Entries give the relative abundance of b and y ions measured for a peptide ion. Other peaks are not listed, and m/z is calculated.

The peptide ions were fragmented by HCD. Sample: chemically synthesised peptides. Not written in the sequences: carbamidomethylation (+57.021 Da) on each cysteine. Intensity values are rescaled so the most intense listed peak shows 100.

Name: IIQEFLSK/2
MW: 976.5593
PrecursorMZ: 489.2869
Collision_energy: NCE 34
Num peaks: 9
147.113 42 y1+
227.175 20 b2+
234.145 54 y2+
347.229 33 y3+
432.745 6 y7++
494.297 44 y4+
623.340 45 y5+
751.398 100 y6+
864.483 44 y7+

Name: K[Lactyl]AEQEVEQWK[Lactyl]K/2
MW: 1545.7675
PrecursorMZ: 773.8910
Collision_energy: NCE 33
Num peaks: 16
147.113 54 y1+
272.160 100 b2+
347.229 76 y2+
401.203 82 b3+
529.262 16 b4+
533.308 58 y3+
658.304 16 b5+
661.367 25 y4+
757.373 25 b6+
790.409 62 y5+
889.478 43 y6+
1018.520 42 y7+
1146.579 27 y8+
1200.553 7 b9+
1275.622 59 y9+
1346.659 35 y10+

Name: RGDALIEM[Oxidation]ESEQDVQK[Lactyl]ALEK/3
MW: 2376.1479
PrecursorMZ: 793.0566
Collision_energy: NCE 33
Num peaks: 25
147.113 31 y1+
276.155 22 y2+
313.685 7 b6++
329.157 13 b3+
389.239 31 y3+
400.194 10 b4+
444.263 6 y7++
451.724 4 b8++
460.277 36 y4+
513.278 60 b5+
626.362 100 b6+
660.393 36 y5+
745.825 6 b13++
755.405 92 b7+
788.451 35 y6+
887.520 35 y7+
902.440 23 b8+
1002.547 42 y8+
1031.483 21 b9+
1118.515 18 b10+
1130.605 28 y9+
1247.557 19 b11+
1259.648 15 y10+
1346.680 11 y11+
1490.643 7 b13+

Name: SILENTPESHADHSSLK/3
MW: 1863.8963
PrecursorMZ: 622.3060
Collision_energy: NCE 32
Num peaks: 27
147.113 19 y1+
201.123 100 b2+
260.197 7 y2+
314.207 22 b3+
347.229 8 y3+
434.261 10 y4+
491.241 5 y9++
555.762 2 y10++
557.293 1 b5+
571.320 17 y5+
604.289 80 y11++
654.813 14 y12++
658.341 4 b6+
686.347 5 y6+
711.834 25 y13++
757.384 10 y7+
759.845 1 b14++
776.355 34 y14++
803.361 39 b15++
832.897 52 y15++
894.443 5 y8+
981.475 4 y9+
1110.517 2 y10+
1179.564 1 b11+
1207.570 29 y11+
1308.618 2 y12+
1422.661 1 y13+

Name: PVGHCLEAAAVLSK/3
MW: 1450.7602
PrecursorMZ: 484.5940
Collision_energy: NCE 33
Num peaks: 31
147.113 39 y1+
196.108 9 b4++
197.128 19 b2+
234.145 100 y2+
254.150 8 b3+
276.123 73 b5++
294.689 2 y6++
332.665 21 b6++
347.229 69 y3+
391.209 46 b4+
397.187 43 b7++
432.705 48 b8++
446.297 37 y4+
468.224 28 b9++
503.742 9 b10++
517.334 43 y5+
551.240 56 b5+
588.372 39 y6+
599.816 9 y11++
628.327 8 y12++
659.409 52 y7+
664.324 17 b6+
677.861 9 y13++
788.451 38 y8+
793.366 19 b7+
864.403 15 b8+
901.535 16 y9+
935.440 19 b9+
1006.477 30 b10+
1061.566 17 y10+
1105.546 8 b11+

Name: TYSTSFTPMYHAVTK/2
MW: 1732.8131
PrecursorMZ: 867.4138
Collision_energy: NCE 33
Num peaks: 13
147.113 40 y1+
248.160 44 y2+
265.118 97 b2+
347.229 25 y3+
352.150 18 b3+
418.266 30 y4+
555.325 52 y5+
718.388 14 y6+
946.482 100 y8+
1047.529 58 y9+
1194.598 21 y10+
1281.630 13 y11+
1469.709 19 y13+

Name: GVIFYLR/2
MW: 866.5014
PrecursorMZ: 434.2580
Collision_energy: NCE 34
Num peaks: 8
157.097 14 b2+
175.119 70 y1+
270.181 4 b3+
288.203 10 y2+
417.250 3 b4+
451.266 49 y3+
598.335 100 y4+
711.419 54 y5+

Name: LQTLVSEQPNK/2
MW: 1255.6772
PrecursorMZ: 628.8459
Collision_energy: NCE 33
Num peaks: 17
147.113 16 y1+
242.150 68 b2+
261.156 8 y2+
308.158 7 y5++
343.198 29 b3+
358.208 100 y3+
401.209 1 y7++
456.282 3 b4+
486.267 12 y4+
508.275 1 y9++
555.350 1 b5+
615.310 11 y5+
702.342 66 y6+
801.410 61 y7+
914.494 33 y8+
1015.542 95 y9+
1143.600 2 y10+

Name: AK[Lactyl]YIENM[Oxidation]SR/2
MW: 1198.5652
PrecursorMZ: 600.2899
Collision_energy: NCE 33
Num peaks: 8
175.119 32 y1+
262.151 6 y2+
272.160 100 b2+
435.224 25 b3+
523.229 17 y4+
652.272 46 y5+
765.356 51 y6+
928.419 100 y7+

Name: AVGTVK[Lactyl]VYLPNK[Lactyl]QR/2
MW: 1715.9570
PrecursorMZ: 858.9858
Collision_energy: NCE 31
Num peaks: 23
171.113 14 b2+
175.119 27 y1+
228.134 8 b3+
303.178 2 y2+
329.182 19 b4+
428.250 11 b5+
502.295 1 b9++
503.294 2 y3+
617.337 2 y4+
628.366 10 b6+
645.364 2 y9++
714.389 100 y5+
727.435 3 b7+
745.422 1 y11++
827.473 32 y6+
890.498 2 b8+
990.537 84 y7+
1003.582 1 b9+
1089.605 45 y8+
1289.721 34 y9+
1388.790 13 y10+
1489.837 1 y11+
1546.859 1 y12+

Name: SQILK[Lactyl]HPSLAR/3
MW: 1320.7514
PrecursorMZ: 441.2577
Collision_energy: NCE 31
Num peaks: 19
175.119 13 y1+
216.098 65 b2+
246.156 6 y2+
272.166 23 y5++
329.182 6 b3+
340.696 29 y6++
359.240 7 y3+
390.224 1 b6++
440.754 45 y7++
442.266 26 b4+
446.272 11 y4+
497.296 35 y8++
543.325 100 y5+
553.838 47 y9++
680.384 40 y6+
779.441 1 b6+
876.494 1 b7+
880.500 16 y7+
993.584 3 y8+

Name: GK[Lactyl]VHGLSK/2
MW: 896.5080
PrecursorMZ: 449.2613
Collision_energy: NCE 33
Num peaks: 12
147.113 24 y1+
234.145 1 y2+
258.145 14 b2+
271.158 45 y5++
276.150 2 b5++
347.229 26 y3+
357.213 2 b3+
376.208 3 b7++
404.250 100 y4+
541.309 65 y5+
551.294 8 b5+
751.410 3 b7+

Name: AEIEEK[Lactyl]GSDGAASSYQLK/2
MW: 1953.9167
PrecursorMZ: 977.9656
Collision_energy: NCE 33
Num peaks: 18
147.113 15 y1+
201.087 65 b2+
260.197 22 y2+
314.171 23 b3+
388.255 15 y3+
443.214 14 b4+
551.319 17 y4+
638.351 25 y5+
725.383 31 y6+
796.420 34 y7+
867.457 11 y8+
924.479 50 y9+
1039.505 15 y10+
1126.537 27 y11+
1183.559 100 y12+
1383.675 33 y13+
1512.718 10 y14+
1641.760 11 y15+

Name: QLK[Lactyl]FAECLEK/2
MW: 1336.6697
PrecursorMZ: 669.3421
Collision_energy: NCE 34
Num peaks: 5
147.113 100 y1+
242.150 56 b2+
276.155 58 y2+
389.239 44 y3+
442.266 42 b3+